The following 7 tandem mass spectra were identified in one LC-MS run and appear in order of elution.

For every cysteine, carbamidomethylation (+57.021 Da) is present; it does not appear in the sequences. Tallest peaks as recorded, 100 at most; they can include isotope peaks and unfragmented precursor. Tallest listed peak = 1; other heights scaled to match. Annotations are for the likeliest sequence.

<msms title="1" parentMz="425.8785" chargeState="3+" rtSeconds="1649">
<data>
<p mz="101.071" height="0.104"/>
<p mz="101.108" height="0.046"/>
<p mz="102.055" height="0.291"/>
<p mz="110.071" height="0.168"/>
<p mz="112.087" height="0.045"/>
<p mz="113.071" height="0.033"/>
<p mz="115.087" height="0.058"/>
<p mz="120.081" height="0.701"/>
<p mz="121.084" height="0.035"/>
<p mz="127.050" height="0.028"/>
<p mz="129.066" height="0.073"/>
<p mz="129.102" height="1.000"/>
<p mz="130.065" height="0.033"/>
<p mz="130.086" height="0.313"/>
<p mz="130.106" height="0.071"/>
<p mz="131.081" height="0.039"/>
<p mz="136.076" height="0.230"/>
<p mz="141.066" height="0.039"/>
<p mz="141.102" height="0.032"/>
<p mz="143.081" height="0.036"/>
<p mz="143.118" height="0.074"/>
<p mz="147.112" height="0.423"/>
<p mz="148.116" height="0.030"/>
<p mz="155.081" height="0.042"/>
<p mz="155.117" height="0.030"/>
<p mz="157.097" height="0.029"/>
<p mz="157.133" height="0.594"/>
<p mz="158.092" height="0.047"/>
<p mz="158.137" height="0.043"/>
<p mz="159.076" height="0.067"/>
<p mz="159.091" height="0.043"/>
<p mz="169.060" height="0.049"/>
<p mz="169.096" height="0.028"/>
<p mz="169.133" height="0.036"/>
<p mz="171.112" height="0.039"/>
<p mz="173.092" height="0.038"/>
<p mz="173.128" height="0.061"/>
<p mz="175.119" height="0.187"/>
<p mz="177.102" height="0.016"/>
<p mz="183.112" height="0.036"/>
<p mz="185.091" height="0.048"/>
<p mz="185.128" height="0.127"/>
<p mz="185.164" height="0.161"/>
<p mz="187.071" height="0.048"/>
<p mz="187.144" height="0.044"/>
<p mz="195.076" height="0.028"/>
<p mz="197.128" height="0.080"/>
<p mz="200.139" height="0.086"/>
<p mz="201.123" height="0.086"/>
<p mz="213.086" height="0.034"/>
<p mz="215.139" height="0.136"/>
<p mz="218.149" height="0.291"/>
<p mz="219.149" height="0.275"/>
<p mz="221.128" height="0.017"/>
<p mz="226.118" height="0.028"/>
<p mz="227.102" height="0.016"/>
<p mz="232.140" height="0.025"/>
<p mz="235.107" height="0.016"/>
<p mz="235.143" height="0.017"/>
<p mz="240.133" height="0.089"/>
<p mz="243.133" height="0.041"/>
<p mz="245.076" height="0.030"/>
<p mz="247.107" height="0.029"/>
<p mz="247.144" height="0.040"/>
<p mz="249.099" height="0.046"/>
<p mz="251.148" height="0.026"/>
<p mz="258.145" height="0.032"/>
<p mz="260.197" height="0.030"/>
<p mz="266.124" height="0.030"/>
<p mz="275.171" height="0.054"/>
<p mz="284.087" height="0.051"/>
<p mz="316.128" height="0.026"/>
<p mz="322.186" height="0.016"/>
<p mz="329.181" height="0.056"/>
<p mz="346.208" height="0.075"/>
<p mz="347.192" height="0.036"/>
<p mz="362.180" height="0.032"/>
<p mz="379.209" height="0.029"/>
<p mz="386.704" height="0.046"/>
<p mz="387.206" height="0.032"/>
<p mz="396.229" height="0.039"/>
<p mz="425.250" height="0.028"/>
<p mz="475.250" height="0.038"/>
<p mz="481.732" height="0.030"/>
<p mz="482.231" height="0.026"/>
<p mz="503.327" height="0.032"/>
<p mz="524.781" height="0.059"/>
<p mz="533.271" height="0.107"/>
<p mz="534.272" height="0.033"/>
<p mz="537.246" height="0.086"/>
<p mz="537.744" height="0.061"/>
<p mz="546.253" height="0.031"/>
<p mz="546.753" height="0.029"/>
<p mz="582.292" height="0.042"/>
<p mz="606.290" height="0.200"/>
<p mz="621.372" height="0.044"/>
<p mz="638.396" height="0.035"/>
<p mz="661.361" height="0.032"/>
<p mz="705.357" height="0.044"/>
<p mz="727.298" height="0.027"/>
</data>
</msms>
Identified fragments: 147.112 = y1 | 218.149 = y2 | 347.192 = y3 | 533.271 = y4 | 661.361 = y5 | 481.732 = y8++ | 546.253 = y9++ | 185.128 = b2 | 129.102 = y1-H2O | 130.086 = y1-NH3 | 200.139 = y2-H2O | 201.123 = y2-NH3 | 329.181 = y3-H2O | 386.704 = y6-H2O++ | 537.246 = y9-H2O++ | 157.133 = a2 | 101.108 = immonium K | 102.055 = immonium E | 159.091 = immonium W | 130.106 = y1-H2O M+1 | 148.116 = y1 M+1 | 158.137 = a2 M+1 | 387.206 = y6-H2O++ M+1 | 482.231 = y8++ M+1 | 534.272 = y4 M+1 | 537.744 = y9-H2O++ M+1 | 546.753 = y9++ M+1
Call: ALEGDEKWEAK (99%)

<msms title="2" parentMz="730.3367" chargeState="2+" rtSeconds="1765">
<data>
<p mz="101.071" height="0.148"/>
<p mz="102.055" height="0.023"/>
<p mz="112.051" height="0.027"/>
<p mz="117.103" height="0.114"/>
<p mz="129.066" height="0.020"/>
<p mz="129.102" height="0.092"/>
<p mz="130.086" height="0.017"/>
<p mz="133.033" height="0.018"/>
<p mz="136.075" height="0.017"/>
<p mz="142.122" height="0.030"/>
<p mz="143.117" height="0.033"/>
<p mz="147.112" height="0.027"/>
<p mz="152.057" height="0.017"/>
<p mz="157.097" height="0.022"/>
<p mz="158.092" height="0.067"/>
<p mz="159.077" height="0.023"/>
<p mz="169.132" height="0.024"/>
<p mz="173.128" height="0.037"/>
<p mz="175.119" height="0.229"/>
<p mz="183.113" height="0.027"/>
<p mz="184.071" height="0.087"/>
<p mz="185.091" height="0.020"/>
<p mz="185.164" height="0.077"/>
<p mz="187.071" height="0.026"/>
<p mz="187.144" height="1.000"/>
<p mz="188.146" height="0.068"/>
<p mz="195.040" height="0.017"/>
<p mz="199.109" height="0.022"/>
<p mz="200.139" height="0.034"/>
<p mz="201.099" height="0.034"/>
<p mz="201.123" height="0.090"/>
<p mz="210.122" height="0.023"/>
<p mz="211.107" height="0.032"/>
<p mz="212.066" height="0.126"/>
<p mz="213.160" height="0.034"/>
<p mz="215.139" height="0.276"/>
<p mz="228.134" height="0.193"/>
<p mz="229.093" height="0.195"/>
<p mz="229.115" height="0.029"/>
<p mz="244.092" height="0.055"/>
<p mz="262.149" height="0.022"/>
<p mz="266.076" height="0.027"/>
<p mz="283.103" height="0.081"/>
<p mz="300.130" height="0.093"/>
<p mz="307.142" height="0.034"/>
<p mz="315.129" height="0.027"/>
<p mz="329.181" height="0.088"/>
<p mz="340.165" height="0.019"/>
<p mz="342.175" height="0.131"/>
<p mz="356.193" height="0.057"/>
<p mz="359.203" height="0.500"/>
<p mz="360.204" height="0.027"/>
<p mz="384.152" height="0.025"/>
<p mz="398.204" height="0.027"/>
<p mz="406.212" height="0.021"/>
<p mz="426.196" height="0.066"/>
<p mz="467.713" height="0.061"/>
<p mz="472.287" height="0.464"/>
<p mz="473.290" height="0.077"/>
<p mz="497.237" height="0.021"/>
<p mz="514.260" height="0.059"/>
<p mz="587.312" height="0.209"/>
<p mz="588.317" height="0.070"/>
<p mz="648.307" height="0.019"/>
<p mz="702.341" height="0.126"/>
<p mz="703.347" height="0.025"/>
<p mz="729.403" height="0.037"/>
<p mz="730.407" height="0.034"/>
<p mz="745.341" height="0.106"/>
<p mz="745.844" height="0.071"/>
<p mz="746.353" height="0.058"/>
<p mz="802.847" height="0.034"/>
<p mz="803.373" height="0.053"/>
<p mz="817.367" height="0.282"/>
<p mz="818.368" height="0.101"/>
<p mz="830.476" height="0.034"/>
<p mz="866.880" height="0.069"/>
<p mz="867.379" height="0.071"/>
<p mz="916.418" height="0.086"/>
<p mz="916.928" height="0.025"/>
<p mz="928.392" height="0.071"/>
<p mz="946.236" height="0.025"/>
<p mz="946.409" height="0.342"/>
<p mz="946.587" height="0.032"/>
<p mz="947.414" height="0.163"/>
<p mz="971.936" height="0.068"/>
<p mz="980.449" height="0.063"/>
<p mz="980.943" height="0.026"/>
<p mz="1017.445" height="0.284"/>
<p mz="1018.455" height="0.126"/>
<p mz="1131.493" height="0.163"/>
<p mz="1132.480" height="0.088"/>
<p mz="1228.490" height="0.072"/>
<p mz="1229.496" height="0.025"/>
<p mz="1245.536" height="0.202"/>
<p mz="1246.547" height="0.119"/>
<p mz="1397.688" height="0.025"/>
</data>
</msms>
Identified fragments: 175.119 = y1 | 262.149 = y2 | 359.203 = y3 | 472.287 = y4 | 587.312 = y5 | 702.341 = y6 | 817.367 = y7 | 946.409 = y8 | 1017.445 = y9 | 1131.493 = y10 | 1245.536 = y11 | 215.139 = b2 | 329.181 = b3 | 514.260 = b5 | 158.092 = y1-NH3 | 342.175 = y3-NH3 | 928.392 = y8-H2O | 426.196 = b4-NH3 | 497.237 = b5-NH3 | 187.144 = a2 | 157.097 = internal PS-CO | 185.091 = internal PS | 200.139 = internal LN-CO | 201.099 = internal NN-CO | 228.134 = internal LN | 229.093 = internal NN | 300.130 = internal NNA | 315.129 = internal NAE | 102.055 = immonium E | 188.146 = a2 M+1 | 360.204 = y3 M+1 | 473.290 = y4 M+1 | 588.317 = y5 M+1 | 703.347 = y6 M+1 | 818.368 = y7 M+1 | 947.414 = y8 M+1 | 1018.455 = y9 M+1 | 1246.547 = y11 M+1
Call: TLNNAEDDDLPSR (99%)

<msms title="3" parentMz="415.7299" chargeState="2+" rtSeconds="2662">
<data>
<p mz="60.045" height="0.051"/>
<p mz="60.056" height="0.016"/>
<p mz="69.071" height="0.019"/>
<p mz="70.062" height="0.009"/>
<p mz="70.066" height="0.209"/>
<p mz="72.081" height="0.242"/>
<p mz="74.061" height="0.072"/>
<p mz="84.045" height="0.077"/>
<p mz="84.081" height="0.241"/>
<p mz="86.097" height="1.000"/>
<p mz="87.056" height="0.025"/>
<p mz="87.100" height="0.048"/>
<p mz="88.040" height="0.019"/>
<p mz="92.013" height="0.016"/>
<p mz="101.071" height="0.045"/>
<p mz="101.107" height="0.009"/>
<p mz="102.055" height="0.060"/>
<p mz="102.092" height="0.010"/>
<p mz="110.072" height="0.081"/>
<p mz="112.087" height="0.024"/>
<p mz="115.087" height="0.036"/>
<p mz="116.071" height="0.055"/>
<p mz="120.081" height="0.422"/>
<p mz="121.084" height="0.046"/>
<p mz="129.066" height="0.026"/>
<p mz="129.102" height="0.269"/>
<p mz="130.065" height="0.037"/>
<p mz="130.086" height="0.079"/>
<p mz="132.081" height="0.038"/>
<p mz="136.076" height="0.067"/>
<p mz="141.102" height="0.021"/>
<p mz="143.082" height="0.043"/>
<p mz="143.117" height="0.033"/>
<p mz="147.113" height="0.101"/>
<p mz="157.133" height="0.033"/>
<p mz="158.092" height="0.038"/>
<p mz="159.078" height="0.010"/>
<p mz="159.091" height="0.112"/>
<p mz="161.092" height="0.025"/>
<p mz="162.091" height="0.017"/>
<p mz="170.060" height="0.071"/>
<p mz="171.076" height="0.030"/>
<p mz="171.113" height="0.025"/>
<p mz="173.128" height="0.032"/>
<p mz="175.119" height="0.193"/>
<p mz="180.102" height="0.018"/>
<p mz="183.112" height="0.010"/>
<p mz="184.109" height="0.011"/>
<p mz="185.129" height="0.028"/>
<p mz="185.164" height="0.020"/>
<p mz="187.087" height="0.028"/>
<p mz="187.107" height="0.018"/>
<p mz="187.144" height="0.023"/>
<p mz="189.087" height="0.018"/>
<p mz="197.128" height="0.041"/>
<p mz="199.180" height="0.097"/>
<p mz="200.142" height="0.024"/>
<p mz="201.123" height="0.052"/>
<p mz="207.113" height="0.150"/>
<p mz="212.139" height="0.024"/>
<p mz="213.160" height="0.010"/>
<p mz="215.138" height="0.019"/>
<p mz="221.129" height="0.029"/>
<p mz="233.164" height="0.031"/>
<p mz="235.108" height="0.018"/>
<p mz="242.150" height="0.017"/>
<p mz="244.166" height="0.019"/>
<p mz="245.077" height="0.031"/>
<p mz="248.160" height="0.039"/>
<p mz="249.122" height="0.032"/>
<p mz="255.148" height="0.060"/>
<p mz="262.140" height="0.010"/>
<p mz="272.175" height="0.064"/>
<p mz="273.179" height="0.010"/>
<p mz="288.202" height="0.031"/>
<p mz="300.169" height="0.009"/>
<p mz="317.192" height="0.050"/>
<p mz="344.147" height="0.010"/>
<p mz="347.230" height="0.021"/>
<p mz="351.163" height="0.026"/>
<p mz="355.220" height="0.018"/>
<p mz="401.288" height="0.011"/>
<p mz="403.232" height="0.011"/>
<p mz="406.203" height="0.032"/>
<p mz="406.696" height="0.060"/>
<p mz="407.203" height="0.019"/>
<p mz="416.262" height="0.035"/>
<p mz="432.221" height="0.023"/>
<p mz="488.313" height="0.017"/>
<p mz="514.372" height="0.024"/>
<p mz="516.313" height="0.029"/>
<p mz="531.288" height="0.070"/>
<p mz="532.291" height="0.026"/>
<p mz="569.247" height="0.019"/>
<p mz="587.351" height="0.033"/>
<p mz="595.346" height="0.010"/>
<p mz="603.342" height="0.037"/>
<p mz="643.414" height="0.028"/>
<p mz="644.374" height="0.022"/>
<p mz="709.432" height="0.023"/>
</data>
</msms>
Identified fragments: 175.119 = y1 | 317.192 = y3 | 432.221 = y4 | 531.288 = y5 | 644.374 = y6 | 300.169 = b2 | 158.092 = y1-NH3 | 272.175 = a2 | 72.081 = immonium V | 86.097 = immonium L/I | 88.040 = immonium D | 112.087 = immonium R-NH3 | 159.091 = immonium W | 87.100 = immonium L/I M+1 | 273.179 = a2 M+1 | 532.291 = y5 M+1
Call: WLVDAAR (95%)

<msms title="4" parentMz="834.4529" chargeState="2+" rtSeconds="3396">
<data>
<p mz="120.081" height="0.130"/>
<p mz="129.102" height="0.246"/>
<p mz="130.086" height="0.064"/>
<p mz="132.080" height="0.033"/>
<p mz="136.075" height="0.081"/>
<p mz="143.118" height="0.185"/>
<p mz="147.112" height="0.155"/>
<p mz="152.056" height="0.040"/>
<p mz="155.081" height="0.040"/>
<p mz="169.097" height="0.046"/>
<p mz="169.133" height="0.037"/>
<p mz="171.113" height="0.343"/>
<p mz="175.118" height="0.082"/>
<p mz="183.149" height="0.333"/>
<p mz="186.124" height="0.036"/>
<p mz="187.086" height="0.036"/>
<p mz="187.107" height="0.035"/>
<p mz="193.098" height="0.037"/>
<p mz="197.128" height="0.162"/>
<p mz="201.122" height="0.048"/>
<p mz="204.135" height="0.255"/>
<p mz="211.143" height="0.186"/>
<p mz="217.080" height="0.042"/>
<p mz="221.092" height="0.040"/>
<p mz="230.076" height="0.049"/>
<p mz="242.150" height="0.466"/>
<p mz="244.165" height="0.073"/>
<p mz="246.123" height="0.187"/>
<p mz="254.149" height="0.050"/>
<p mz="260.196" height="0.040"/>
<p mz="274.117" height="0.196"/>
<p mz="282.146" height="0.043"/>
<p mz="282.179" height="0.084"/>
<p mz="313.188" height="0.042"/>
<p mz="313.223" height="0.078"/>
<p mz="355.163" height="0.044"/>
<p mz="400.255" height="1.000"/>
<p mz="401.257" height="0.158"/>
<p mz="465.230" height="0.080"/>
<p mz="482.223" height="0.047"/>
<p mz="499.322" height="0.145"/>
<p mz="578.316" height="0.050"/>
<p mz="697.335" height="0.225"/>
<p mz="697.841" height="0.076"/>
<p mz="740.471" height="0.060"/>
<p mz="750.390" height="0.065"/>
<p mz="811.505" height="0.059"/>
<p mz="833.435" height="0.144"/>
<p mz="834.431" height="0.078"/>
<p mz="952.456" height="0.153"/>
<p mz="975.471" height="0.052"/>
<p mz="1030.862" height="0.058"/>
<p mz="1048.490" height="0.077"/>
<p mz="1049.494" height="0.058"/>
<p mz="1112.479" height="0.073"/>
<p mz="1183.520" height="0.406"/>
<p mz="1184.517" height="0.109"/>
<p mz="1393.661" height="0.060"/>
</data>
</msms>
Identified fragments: 147.112 = y1 | 204.135 = y2 | 400.255 = y4 | 499.322 = y5 | 740.471 = y7 | 811.505 = y8 | 171.113 = b2 | 242.150 = b3 | 129.102 = y1-H2O | 130.086 = y1-NH3 | 186.124 = y2-H2O | 187.107 = y2-NH3 | 143.118 = a2 | 169.133 = internal VP-CO | 197.128 = internal VP | 230.076 = internal DN | 254.149 = internal PVG | 313.188 = internal AIQ | 401.257 = y4 M+1
Call: GLAVDNTGEAIQVPVGK (99%)

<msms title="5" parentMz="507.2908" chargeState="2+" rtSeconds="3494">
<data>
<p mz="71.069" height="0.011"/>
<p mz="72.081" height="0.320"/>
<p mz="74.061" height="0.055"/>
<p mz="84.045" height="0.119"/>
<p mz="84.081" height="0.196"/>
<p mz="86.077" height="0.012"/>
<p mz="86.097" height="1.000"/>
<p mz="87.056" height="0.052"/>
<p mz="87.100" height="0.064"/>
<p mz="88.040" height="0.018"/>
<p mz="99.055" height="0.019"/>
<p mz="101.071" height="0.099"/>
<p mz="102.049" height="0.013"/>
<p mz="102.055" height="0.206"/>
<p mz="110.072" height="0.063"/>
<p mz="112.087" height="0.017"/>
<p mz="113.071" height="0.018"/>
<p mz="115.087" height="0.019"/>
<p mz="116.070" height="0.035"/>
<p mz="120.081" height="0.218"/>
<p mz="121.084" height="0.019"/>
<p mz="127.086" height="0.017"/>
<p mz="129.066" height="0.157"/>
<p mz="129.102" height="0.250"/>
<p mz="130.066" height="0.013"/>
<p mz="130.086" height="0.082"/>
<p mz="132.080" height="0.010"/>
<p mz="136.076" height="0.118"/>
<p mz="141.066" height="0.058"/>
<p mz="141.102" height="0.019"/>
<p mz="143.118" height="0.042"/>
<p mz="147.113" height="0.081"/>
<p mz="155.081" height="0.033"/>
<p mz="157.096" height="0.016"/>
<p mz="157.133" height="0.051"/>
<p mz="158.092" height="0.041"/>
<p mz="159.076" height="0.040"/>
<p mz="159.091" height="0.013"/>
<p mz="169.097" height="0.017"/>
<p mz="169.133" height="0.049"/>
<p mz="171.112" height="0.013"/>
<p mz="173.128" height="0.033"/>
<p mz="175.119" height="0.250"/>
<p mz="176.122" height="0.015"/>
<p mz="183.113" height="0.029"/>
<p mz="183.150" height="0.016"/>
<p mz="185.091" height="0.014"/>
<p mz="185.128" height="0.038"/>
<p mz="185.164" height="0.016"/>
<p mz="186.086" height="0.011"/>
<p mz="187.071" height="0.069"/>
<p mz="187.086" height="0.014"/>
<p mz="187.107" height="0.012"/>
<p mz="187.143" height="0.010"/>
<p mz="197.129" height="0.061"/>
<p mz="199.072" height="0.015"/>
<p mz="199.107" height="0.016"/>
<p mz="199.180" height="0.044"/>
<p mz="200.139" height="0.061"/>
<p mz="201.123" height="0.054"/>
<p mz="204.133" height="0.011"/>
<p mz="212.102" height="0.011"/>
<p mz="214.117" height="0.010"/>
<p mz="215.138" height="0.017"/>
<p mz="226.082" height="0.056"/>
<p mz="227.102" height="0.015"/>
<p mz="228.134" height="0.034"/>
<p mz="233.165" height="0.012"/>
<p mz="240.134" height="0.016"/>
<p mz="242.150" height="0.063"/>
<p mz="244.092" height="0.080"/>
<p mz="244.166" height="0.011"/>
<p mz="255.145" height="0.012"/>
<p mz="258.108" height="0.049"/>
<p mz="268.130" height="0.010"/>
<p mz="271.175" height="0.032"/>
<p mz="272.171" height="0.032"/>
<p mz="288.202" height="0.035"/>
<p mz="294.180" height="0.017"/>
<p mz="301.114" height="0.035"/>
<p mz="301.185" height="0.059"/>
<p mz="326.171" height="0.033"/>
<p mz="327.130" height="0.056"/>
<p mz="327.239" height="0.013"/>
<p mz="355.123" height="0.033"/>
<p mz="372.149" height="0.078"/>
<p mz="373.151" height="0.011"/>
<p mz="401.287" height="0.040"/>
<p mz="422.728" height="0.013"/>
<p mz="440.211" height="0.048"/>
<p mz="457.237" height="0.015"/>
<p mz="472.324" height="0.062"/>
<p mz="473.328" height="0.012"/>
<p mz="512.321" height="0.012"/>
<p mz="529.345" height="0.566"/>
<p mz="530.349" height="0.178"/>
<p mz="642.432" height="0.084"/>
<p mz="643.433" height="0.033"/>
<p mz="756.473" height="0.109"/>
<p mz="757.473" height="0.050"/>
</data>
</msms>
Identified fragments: 175.119 = y1 | 288.202 = y2 | 401.287 = y3 | 472.324 = y4 | 529.345 = y5 | 642.432 = y6 | 756.473 = y7 | 129.066 = b2 | 258.108 = b3 | 372.149 = b4 | 158.092 = y1-NH3 | 271.175 = y2-NH3 | 512.321 = y5-NH3 | 355.123 = b4-NH3 | 101.071 = a2 | 143.118 = internal IG-CO | 157.133 = internal AL-CO | 159.076 = internal GE-CO | 171.112 = internal IG | 185.128 = internal AL | 187.071 = internal GE | 200.139 = internal NI-CO | 226.082 = internal EN-H2O | 228.134 = internal NI | 242.150 = internal IGA | 244.092 = internal EN | 301.114 = internal GEN | 84.045 = immonium E-H2O | 86.097 = immonium L/I | 87.056 = immonium N | 102.055 = immonium E | 112.087 = immonium R-NH3 | 87.100 = immonium L/I M+1 | 176.122 = y1 M+1 | 373.151 = b4 M+1 | 473.328 = y4 M+1 | 530.349 = y5 M+1 | 643.433 = y6 M+1 | 757.473 = y7 M+1
Call: AGENIGALLR (99%)

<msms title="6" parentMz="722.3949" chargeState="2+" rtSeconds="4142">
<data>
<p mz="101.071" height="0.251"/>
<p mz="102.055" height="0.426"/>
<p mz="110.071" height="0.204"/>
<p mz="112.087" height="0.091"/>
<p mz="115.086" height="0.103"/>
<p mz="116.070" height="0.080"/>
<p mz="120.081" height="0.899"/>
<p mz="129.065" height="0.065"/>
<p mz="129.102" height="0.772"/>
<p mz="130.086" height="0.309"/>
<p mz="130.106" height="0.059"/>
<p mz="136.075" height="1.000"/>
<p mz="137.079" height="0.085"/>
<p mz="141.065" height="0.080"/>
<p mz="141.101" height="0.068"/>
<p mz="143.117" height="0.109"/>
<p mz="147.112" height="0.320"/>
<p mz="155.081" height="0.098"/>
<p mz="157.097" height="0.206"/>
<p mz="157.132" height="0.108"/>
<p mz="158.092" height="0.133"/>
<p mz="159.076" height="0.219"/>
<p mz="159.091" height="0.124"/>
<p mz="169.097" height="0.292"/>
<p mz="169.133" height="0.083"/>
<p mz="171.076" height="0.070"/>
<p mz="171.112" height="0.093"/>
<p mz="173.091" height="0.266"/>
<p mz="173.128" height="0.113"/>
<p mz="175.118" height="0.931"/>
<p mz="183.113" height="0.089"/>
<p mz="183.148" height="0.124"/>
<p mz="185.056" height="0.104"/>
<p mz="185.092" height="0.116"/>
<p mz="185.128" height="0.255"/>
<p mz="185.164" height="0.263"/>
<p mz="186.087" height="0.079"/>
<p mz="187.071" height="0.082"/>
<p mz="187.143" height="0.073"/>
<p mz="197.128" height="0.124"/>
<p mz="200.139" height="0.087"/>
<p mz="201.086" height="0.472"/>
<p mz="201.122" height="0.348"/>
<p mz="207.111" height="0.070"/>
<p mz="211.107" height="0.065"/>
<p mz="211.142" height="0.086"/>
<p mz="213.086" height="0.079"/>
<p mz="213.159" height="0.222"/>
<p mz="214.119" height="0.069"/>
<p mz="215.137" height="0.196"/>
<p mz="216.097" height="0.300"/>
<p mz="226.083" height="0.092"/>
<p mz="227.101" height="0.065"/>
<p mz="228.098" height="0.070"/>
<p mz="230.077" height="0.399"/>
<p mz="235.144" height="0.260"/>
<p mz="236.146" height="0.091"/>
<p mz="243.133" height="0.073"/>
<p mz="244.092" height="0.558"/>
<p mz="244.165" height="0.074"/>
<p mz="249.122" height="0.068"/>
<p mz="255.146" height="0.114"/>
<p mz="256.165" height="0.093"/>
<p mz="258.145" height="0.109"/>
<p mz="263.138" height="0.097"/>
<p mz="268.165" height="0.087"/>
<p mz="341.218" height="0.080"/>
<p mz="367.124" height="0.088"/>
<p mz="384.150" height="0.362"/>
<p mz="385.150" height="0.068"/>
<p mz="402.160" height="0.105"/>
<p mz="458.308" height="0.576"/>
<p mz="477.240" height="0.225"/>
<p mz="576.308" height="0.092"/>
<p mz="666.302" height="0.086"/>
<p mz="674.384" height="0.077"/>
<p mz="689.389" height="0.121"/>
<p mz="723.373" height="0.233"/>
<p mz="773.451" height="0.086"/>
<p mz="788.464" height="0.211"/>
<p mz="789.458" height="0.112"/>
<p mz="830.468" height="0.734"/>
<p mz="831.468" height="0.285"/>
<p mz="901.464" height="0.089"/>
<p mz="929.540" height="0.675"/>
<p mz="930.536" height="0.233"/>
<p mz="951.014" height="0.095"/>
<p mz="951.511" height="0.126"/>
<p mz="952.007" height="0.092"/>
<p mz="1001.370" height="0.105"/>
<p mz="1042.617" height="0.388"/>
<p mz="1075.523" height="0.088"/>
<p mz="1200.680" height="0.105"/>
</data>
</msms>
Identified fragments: 175.118 = y1 | 458.308 = y4 | 674.384 = y6 | 773.451 = y7 | 830.468 = y8 | 929.540 = y9 | 1042.617 = y10 | 1200.680 = y12 | 244.092 = b2 | 402.160 = b4 | 158.092 = y1-NH3 | 226.083 = b2-H2O | 384.150 = b4-H2O | 216.097 = a2 | 256.165 = internal VGV | 258.145 = internal GVT | 102.055 = immonium E | 112.087 = immonium R-NH3 | 385.150 = b4-H2O M+1 | 831.468 = y8 M+1 | 930.536 = y9 M+1
Call: NEGTIVGVTDGIIR (99%)

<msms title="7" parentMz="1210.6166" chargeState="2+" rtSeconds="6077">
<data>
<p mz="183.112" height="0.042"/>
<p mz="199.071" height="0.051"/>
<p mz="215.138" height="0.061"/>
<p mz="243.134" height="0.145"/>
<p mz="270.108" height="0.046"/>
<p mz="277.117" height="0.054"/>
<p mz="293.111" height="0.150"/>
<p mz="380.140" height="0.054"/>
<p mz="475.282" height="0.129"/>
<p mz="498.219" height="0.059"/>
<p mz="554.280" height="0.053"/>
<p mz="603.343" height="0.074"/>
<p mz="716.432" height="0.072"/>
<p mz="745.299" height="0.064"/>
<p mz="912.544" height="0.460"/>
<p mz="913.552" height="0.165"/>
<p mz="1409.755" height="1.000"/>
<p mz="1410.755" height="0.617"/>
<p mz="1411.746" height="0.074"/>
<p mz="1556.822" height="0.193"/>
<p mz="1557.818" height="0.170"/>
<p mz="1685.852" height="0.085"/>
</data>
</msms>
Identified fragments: 475.282 = y5 | 603.343 = y6 | 716.432 = y7 | 912.544 = y9 | 1409.755 = y14 | 1556.822 = y15 | 1685.852 = y16 | 243.134 = b2 | 554.280 = b5-H2O | 215.138 = a2 | 270.108 = internal PGD | 277.117 = internal EF | 293.111 = internal EY | 380.140 = internal SEY | 498.219 = internal PGDDL | 913.552 = y9 M+1 | 1410.755 = y14 M+1 | 1557.818 = y15 M+1
Call: ELLSEYEFPGDDLPVIQGSALK (90%)

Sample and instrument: The digestion used trypsin. Instrument for these spectra: Q Exactive.